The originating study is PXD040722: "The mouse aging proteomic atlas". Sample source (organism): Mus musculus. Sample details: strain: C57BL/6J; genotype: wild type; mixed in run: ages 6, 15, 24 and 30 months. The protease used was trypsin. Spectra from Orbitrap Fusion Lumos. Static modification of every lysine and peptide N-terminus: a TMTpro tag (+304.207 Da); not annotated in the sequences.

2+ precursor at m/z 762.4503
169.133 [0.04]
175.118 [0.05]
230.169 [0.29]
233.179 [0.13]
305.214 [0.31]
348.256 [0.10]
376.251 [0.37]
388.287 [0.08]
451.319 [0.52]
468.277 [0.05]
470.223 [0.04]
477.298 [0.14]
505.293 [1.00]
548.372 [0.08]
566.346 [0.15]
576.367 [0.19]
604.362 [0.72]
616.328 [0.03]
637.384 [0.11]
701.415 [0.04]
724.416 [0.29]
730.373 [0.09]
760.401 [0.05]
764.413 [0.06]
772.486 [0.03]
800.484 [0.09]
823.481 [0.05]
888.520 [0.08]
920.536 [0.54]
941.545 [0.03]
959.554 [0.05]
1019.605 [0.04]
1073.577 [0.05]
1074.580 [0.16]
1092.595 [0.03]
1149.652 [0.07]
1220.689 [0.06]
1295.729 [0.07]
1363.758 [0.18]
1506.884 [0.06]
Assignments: 451.319: y(1), 566.346: y(2), 637.384: y(3), 724.416: y(4), 823.481: y(5), 920.536: y(6), 1019.605: y(7), 376.251: b(1), 505.293: b(2), 604.362: b(3), 701.415: b(4), 800.484: b(5), 1073.577: b(8), 348.256: a(1), 477.298: a(2), 576.367: a(3), 772.486: a(5), 470.223: internal PVSAD, 305.214: whole tag
Peptide: AEVPVSADK (confidence 0.99)
Calculated mass: 1522.8852 Da
Mass error: +0.6 ppm
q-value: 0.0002
Source protein: Protein angel homolog 2 (Angel2, Q8K1C0)
Location: 432-440
Observed mass: 1522.886 Da